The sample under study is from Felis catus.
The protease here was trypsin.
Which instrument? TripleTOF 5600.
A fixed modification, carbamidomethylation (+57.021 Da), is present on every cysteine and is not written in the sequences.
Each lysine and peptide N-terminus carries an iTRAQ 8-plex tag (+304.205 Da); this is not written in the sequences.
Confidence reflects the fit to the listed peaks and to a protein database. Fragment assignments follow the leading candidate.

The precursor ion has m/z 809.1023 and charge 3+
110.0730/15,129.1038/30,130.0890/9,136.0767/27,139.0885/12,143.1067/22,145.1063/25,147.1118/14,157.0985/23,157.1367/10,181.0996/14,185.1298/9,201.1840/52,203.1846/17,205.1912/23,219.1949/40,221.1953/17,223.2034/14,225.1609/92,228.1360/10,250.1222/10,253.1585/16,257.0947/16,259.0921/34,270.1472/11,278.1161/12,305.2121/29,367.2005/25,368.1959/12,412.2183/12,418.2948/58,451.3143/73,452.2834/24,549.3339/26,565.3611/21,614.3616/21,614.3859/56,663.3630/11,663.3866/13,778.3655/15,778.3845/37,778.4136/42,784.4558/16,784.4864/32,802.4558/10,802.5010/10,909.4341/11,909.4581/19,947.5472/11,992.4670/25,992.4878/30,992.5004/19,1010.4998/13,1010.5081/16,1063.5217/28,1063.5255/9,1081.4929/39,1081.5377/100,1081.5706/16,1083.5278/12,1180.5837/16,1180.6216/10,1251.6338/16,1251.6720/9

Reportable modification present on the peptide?
None to report.

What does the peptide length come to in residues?
16 residues in total.

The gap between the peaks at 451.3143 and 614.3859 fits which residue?
Here the gap is 163.0716, a match for tyrosine (Y) with its residue mass of 163.0633.

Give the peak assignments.
y1 at 451.3143 | y2 at 614.3859 | y4 at 784.4864 | y5 at 947.5472 | b1 at 418.2948 | b2 at 549.3339 | b3 at 663.3866 | b4 at 778.4136 | b5 at 909.4581 | b6 at 1010.4998 | b7 at 1081.5377 | b8 at 1180.5837 | b9 at 1251.6338 | b6-H2O at 992.4878 | b7-H2O at 1063.5217 | imm(Y) at 136.0767 | cleaved tag at 305.2121

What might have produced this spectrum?
LMNDMTAVALNYGIYK
Reliability: 99%

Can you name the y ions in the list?
y1, y2, y4 and y5.

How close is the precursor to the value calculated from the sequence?
We calculate m/z 809.1075, so the error is -6.4 ppm.

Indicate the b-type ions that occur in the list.
b1, b2, b3, b4, b5, b6, b7, b8 and b9.

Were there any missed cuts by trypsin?
None present.